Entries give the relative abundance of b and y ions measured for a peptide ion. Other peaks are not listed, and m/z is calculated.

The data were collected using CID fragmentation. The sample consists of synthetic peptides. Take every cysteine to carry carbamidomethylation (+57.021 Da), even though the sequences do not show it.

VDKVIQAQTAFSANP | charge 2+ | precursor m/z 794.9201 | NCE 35
301.1506, 375 y(3)
343.1976, 62 b(3)
442.2660, 219 b(4)
527.7982, 62 b(10)²⁺
555.3501, 656 b(5)
601.3324, 62 b(11)²⁺
606.2882, 624 y(6)
644.8484, 125 b(12)²⁺
680.3670, 62 b(13)²⁺
683.4086, 500 b(6)
687.8724, 281 y(13)²⁺
707.3359, 62 y(7)
737.3884, 156 b(14)²⁺
745.3859, 62 y(14)²⁺
754.4457, 94 b(7)
906.4316, 437 y(9)
983.5520, 999 b(9)
1034.4901, 749 y(10)
1147.5742, 187 y(11)
1246.6426, 62 y(12)
1288.6896, 937 b(12)

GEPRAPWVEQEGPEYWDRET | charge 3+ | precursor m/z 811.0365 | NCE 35
284.1241, 30 b(3)
304.6612, 10 b(6)²⁺
405.2092, 130 y(3)
440.2252, 60 b(4)
447.2350, 100 b(8)²⁺
499.7143, 10 y(7)²⁺
511.2623, 200 b(5)
520.2361, 350 y(4)
548.2407, 380 y(8)²⁺
575.7856, 360 b(10)²⁺
576.7515, 500 y(9)²⁺
608.3151, 80 b(6)
640.3069, 999 b(11)²⁺
641.2728, 230 y(10)²⁺
668.8177, 779 b(12)²⁺
705.3021, 240 y(11)²⁺
706.3155, 619 y(5)
717.3441, 50 b(13)²⁺
769.8234, 230 y(12)²⁺
781.8654, 440 b(14)²⁺
794.3944, 170 b(7)
819.3575, 20 y(13)²⁺
863.3970, 799 b(15)²⁺
869.3788, 470 y(6)
893.4628, 430 b(8)
912.3972, 20 y(14)²⁺
956.4366, 579 b(16)²⁺
960.9236, 190 y(15)²⁺
996.4421, 120 y(16)²⁺
998.4214, 90 y(7)
1013.9501, 340 b(17)²⁺
1022.5054, 330 b(9)
1074.4927, 20 y(17)²⁺
1092.0007, 500 b(18)²⁺
1095.4741, 559 y(8)
1123.0190, 450 y(18)²⁺
1150.5640, 170 b(10)
1152.4956, 849 y(9)
1156.5220, 390 b(19)²⁺
1279.6066, 280 b(11)
1281.5382, 240 y(10)
1336.6281, 230 b(12)
1409.5968, 50 y(11)
1538.6394, 50 y(12)

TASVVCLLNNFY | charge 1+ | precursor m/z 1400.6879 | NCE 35
670.3195, 20 y(5)
731.3756, 30 b(7)
783.4036, 40 y(6)
844.4597, 90 b(8)
943.4342, 140 y(7)
958.5026, 90 b(9)
1042.5027, 60 y(8)
1072.5455, 240 b(10)
1141.5710, 30 y(9)
1219.6140, 999 b(11)
1228.6030, 70 y(10)

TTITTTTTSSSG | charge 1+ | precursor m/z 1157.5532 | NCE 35
417.2344, 133 b(4)
438.1831, 67 y(5)
518.2820, 133 b(5)
539.2308, 333 y(6)
619.3297, 333 b(6)
640.2784, 733 y(7)
720.3774, 400 b(7)
741.3261, 666 y(8)
821.4251, 733 b(8)
842.3738, 866 y(9)
908.4571, 932 b(9)
955.4578, 200 y(10)
995.4891, 533 b(10)
1082.5211, 999 b(11)

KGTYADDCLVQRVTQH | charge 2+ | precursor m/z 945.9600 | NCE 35
385.1830, 60 y(3)
450.2347, 30 b(4)
484.2514, 40 y(4)
490.7854, 10 y(8)²⁺
521.2719, 30 b(5)
570.8008, 20 y(9)²⁺
636.2988, 330 b(6)
640.3525, 160 y(5)
685.8277, 20 y(11)²⁺
704.3379, 30 b(12)²⁺
751.3257, 470 b(7)
753.8721, 70 b(13)²⁺
768.4111, 200 y(6)
802.8779, 70 y(13)²⁺
804.3959, 120 b(14)²⁺
853.4017, 130 y(14)²⁺
867.4796, 170 y(7)
868.4252, 999 b(15)²⁺
881.9125, 529 y(15)²⁺
911.3564, 20 b(8)
980.5636, 50 y(8)
1024.4404, 70 b(9)
1123.5088, 140 b(10)
1140.5942, 699 y(9)
1251.5674, 80 b(11)
1255.6212, 539 y(10)
1370.6481, 110 y(11)
1407.6686, 50 b(12)
1441.6852, 80 y(12)
1506.7369, 100 b(13)
1604.7485, 20 y(13)
1607.7847, 80 b(14)
1735.8431, 60 b(15)
1762.8177, 10 y(15)